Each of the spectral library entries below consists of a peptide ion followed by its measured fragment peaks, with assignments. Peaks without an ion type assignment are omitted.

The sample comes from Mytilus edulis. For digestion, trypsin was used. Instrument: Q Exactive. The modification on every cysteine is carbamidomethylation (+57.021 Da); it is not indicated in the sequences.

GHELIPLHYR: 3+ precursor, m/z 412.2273
-----
1. 86.096 / 1000 immonium L/I
2. 102.055 / 100 immonium E
3. 110.071 / 627 immonium H
4. 112.087 / 30 immonium R-NH3
5. 136.075 / 574 immonium Y
6. 158.092 / 117 y1-NH3
7. 167.092 / 114 a2
8. 175.118 / 465 y1
9. 195.087 / 354 b2
10. 238.124 / 280 y3^2
11. 306.118 / 32 b3-H2O
12. 321.153 / 36 y2-NH3
13. 338.179 / 178 y2
14. 343.191 / 77 y5^2
15. 437.213 / 262 b4
16. 475.237 / 389 y3
17. 550.295 / 130 b5
18. 588.323 / 182 y4
19. 685.375 / 389 y5
-----
How sure: 0.99

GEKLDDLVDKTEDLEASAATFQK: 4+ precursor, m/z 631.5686
-----
1. 226.117 / 82 internal AAT-H2O
2. 244.128 / 234 internal AAT
3. 257.159 / 246 y2-H2O
4. 258.143 / 321 y2-NH3
5. 275.169 / 187 y2
6. 344.143 / 98 internal LDD
7. 346.123 / 160 internal TED
8. 377.182 / 61 internal TFQ
9. 410.237 / 174 b4-H2O
10. 411.224 / 173 b4-NH3
11. 422.240 / 385 y3
12. 428.248 / 221 b4
13. 472.235 / 73 internal KLDD
14. 523.287 / 603 y4
15. 543.274 / 276 b5
16. 576.312 / 152 y5-H2O
17. 594.322 / 1000 y5
18. 640.293 / 74 b6-H2O
19. 658.300 / 319 b6
20. 665.360 / 643 y6
21. 729.848 / 764 b13^2
22. 734.381 / 75 y7-H2O
23. 743.390 / 62 a7
24. 752.394 / 728 y7
25. 771.383 / 384 b7
26. 777.382 / 90 b14-H2O^2
27. 786.388 / 215 b14^2
28. 805.419 / 66 y8-H2O
29. 823.425 / 569 y8
30. 850.909 / 205 b15^2
31. 852.440 / 94 b8-H2O
32. 870.453 / 216 b8
33. 952.469 / 71 y9
34. 985.487 / 280 b9
35. 1048.510 / 166 y19^2
36. 1113.581 / 69 b10
-----
How sure: 0.99

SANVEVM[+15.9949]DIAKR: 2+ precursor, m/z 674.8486
-----
1. 102.055 / 157 immonium E
2. 131.081 / 228 a2
3. 159.076 / 213 b2
4. 175.119 / 1000 y1
5. 273.118 / 626 b3
6. 343.161 / 106 internal NVE
7. 344.192 / 206 a4
8. 372.185 / 114 b4
9. 487.335 / 472 y4
10. 685.394 / 227 y6-CH4SO
11. 749.393 / 146 y6
12. 784.465 / 763 y7-CH4SO
13. 848.449 / 441 y7
14. 913.507 / 895 y8-CH4SO
15. 977.509 / 659 y8
16. 1012.571 / 155 y9-CH4SO
17. 1076.563 / 118 y9
-----
How sure: 0.99

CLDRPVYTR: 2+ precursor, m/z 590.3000
-----
1. 86.096 / 568 immonium L/I
2. 88.039 / 49 immonium D
3. 112.087 / 167 immonium R-NH3
4. 133.042 / 343 a1
5. 136.075 / 638 immonium Y
6. 157.108 / 62 y1-H2O
7. 158.092 / 160 y1-NH3
8. 169.133 / 278 internal PV-CO
9. 175.118 / 969 y1
10. 197.128 / 163 internal PV
11. 246.126 / 995 a2
12. 259.139 / 167 y2-NH3
13. 274.121 / 151 b2
14. 276.164 / 72 y2
15. 360.192 / 77 internal PVY
16. 387.715 / 128 y6-NH3^2
17. 389.149 / 143 b3
18. 396.228 / 1000 y6^2
19. 422.203 / 61 y3-NH3
20. 439.227 / 135 y3
21. 517.251 / 59 a4
22. 528.221 / 138 b4-NH3
23. 545.244 / 253 b4
24. 581.291 / 141 p-H2O^2
25. 581.794 / 342 p-NH3^2
26. 618.322 / 146 y5-NH3
27. 635.349 / 912 y5
28. 713.371 / 159 a6
29. 741.359 / 237 b6
30. 774.426 / 265 y6-NH3
31. 889.452 / 578 y7-NH3
32. 904.440 / 227 b7
33. 987.458 / 68 b8-H2O
34. 1002.527 / 172 y8-NH3
35. 1005.475 / 155 b8
-----
How sure: 0.99

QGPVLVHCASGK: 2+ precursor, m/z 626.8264
-----
1. 101.071 / 74 a1
2. 110.071 / 330 immonium H
3. 127.087 / 66 internal GP-CO
4. 129.102 / 690 y1-H2O
5. 130.086 / 226 y1-NH3
6. 147.113 / 345 y1
7. 155.081 / 241 internal GP
8. 168.076 / 328 b2-H2O
9. 169.133 / 557 internal PV-CO
10. 186.086 / 60 b2
11. 197.128 / 216 internal PV
12. 204.134 / 229 y2
13. 254.148 / 83 internal GPV
14. 266.113 / 346 b3-NH3
15. 291.165 / 275 y3
16. 298.097 / 215 internal HC
17. 310.210 / 103 internal PVL
18. 362.203 / 210 y4
19. 364.196 / 97 b4-H2O
20. 365.181 / 580 b4-NH3
21. 397.167 / 64 internal VHC
22. 449.288 / 54 internal VLVH
23. 456.165 / 66 internal HCAS
24. 468.205 / 71 internal VHCA
25. 477.282 / 82 b5-H2O
26. 478.265 / 235 b5-NH3
27. 522.232 / 516 y5
28. 534.285 / 227 y10^2
29. 562.796 / 54 y11^2
30. 576.350 / 204 b6-H2O
31. 617.820 / 418 p-H2O^2
32. 618.317 / 449 p-NH3^2
33. 641.283 / 96 y6-H2O
34. 659.289 / 1000 y6
35. 713.409 / 94 b7-H2O
36. 758.361 / 923 y7
37. 871.446 / 635 y8
38. 970.508 / 83 y9
39. 1067.555 / 244 y10
40. 1088.541 / 61 b11-H2O
41. 1124.584 / 57 y11
-----
How sure: 0.99

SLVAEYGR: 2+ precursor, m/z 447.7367
-----
1. 72.081 / 509 immonium V
2. 84.044 / 74 immonium E-H2O
3. 86.096 / 952 immonium L/I
4. 102.055 / 25 immonium E
5. 112.087 / 26 immonium R-NH3
6. 136.075 / 352 immonium Y
7. 143.117 / 127 internal VA-CO
8. 158.092 / 65 y1-NH3
9. 171.112 / 84 internal VA
10. 173.128 / 1000 a2
11. 175.118 / 214 y1
12. 183.112 / 16 b2-H2O
13. 201.085 / 22 internal AE
14. 201.122 / 409 b2
15. 215.114 / 22 y2-NH3
16. 232.138 / 16 y2
17. 300.155 / 16 internal VAE
18. 378.174 / 70 y3-NH3
19. 395.203 / 194 y3
20. 507.214 / 17 y4-NH3
21. 524.243 / 188 y4
22. 595.280 / 513 y5
23. 694.347 / 449 y6
-----
How sure: 0.99